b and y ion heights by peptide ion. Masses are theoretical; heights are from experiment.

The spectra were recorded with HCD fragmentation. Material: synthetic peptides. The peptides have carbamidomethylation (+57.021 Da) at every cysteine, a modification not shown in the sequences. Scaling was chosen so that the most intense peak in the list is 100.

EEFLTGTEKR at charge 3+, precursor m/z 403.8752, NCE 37
175.119 57 y1
259.092 5 b2
267.156 13 y4²⁺
295.666 22 y5²⁺
303.214 34 y2
346.190 39 y6²⁺
402.732 7 y7²⁺
432.257 26 y3
533.304 27 y4
590.326 84 y5
691.373 100 y6
804.457 10 y7

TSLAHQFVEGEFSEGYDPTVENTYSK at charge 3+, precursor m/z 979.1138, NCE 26
147.113 2 y1
189.087 3 b2
199.108 3 y3²⁺
234.145 10 y2
302.171 1 b3
373.208 1 b4
397.208 9 y3
420.709 1 y7²⁺
442.735 1 b8²⁺
498.256 7 y4
507.256 4 b9²⁺
510.267 5 b5
519.759 53 y9²⁺
535.767 6 b10²⁺
577.272 8 y10²⁺
600.288 21 b11²⁺
612.299 16 y5
638.326 11 b6
658.804 1 y11²⁺
673.822 9 b12²⁺
687.315 2 y12²⁺
717.338 8 b13²⁺
741.341 32 y6
751.836 3 y13²⁺
781.860 3 b14²⁺
785.394 16 b7
795.352 2 y14²⁺
810.370 10 b15²⁺
840.410 13 y7
868.886 3 y15²⁺
884.462 30 b8
891.902 2 b16²⁺
941.457 10 y8
949.416 5 b17²⁺
961.918 1 y17²⁺
1013.505 25 b9
1038.510 100 y9
1048.466 1 b19²⁺
1070.526 8 b10
1098.000 1 b20²⁺
1153.537 44 y10
1199.569 34 b11
1270.067 1 b23²⁺
1316.600 14 y11
1317.585 8 y23²⁺
1346.638 16 b12
1373.622 30 y12
1417.643 1 y25²⁺
1433.670 5 b13
1502.665 7 y13
1562.712 4 b14
1589.697 7 y14
1619.734 5 b15
1736.765 1 y15
1782.797 3 b16
1897.824 6 b17

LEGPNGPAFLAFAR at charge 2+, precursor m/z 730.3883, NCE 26
175.119 3 y1
243.134 7 b2
246.156 5 y2
300.155 3 b3
393.224 7 y3
397.208 1 b4
446.756 2 y8²⁺
464.262 11 y4
475.266 1 y9²⁺
511.251 3 b5
532.288 1 y10²⁺
568.273 3 b6
577.346 11 y5
580.814 31 y11²⁺
609.325 100 y12²⁺
665.325 3 b7
673.846 7 y13²⁺
724.414 9 y6
736.362 1 b8
795.451 3 y7
883.431 1 b9
892.504 34 y8
949.525 25 y9
996.515 1 b10
1063.568 7 y10
1067.552 1 b11
1160.621 4 y11
1214.620 1 b12
1217.643 11 y12
1285.658 1 b13
1346.685 1 y13

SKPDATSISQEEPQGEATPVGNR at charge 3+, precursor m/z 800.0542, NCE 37
175.119 13 y1
216.134 22 b2
271.656 10 y5²⁺
346.183 22 y3
445.252 10 y4
542.305 100 y5
563.286 28 y11²⁺
643.352 28 y6
714.389 51 y7
800.415 72 b8
843.432 23 y8
900.453 94 y9
1028.512 22 y10
1125.565 100 y11
1144.548 9 b11
1254.607 8 y12
1273.591 18 b12

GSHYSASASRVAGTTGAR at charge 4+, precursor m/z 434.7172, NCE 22
152.092 3 y3²⁺
175.119 6 y1
202.616 22 y4²⁺
246.156 10 y2
266.611 3 b5²⁺
282.120 6 b3
302.130 16 b6²⁺
303.178 85 y3
345.646 11 b7²⁺
378.539 8 y12³⁺
381.164 3 b8²⁺
404.225 49 y4
411.199 3 b13³⁺
444.754 4 y9²⁺
445.183 9 b4
488.270 70 y10²⁺
502.731 6 b10²⁺
523.789 85 y11²⁺
532.215 10 b5
552.265 17 b11²⁺
562.294 8 y6
567.305 100 y12²⁺
587.784 14 b12²⁺
602.823 5 y13²⁺
603.252 26 b6
616.294 40 b13²⁺
666.818 30 b14²⁺
690.284 10 b7

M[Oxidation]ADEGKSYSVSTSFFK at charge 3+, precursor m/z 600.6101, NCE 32
147.113 29 y1
219.080 26 b2
294.181 34 y2
315.168 5 y5²⁺
334.107 9 b3
441.250 24 y3
463.149 6 b4
493.200 4 b9²⁺
528.282 22 y4
629.329 25 y5
640.830 3 y11²⁺
648.266 2 b6
669.340 17 y12²⁺
716.361 100 y6
733.862 8 y13²⁺
735.298 6 b7
791.375 22 y14²⁺
815.430 30 y7
826.894 20 y15²⁺
898.361 4 b8
902.462 44 y8
985.393 7 b9
1065.525 13 y9
1152.557 22 y10

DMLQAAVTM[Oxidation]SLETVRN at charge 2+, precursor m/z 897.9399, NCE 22
133.061 5 y1
247.075 21 b2
289.162 100 y2
360.159 21 b3
388.230 15 y3
488.217 22 b4
489.278 39 y4
559.254 37 b5
618.321 29 y5
630.292 46 b6
718.364 29 y13²⁺
729.360 49 b7
731.405 14 y6
774.906 22 y14²⁺
818.437 28 y7
830.408 16 b8
831.913 31 b15²⁺
965.472 24 y8
977.443 9 b9
1066.520 81 y9
1165.588 36 y10
1236.625 32 y11
1306.602 8 b12
1307.662 31 y12

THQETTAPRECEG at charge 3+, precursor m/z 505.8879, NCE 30
205.082 2 y2
239.114 31 b2
248.611 1 b4²⁺
299.135 3 b5²⁺
349.659 2 b6²⁺
365.113 1 y3
367.172 19 b3
374.158 14 y6²⁺
385.177 1 b7²⁺
409.677 2 y7²⁺
460.201 1 y8²⁺
496.215 17 b4
511.754 2 b9²⁺
576.276 2 b10²⁺
597.263 10 b5
639.275 1 y11²⁺
650.256 5 y5
656.291 16 b11²⁺
698.310 15 b6
707.804 1 y12²⁺
720.812 7 b12²⁺
747.309 100 y6
769.348 5 b7
818.346 14 y7
919.394 5 y8

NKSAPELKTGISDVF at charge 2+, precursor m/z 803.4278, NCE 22
243.145 30 b2
265.155 9 y2
330.177 7 b3
401.214 59 b4
490.277 27 y9²⁺
627.310 11 b6
671.354 48 b13²⁺
720.888 100 b14²⁺
738.367 10 y7
746.406 16 y14²⁺
1139.642 13 b11
1205.641 70 y11
1363.710 34 y13

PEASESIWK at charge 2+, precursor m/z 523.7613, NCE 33
147.113 88 y1
227.103 75 b2
298.140 25 b3
333.192 62 y2
385.172 10 b4
533.308 19 y4
749.383 20 y6
820.420 100 y7
949.463 55 y8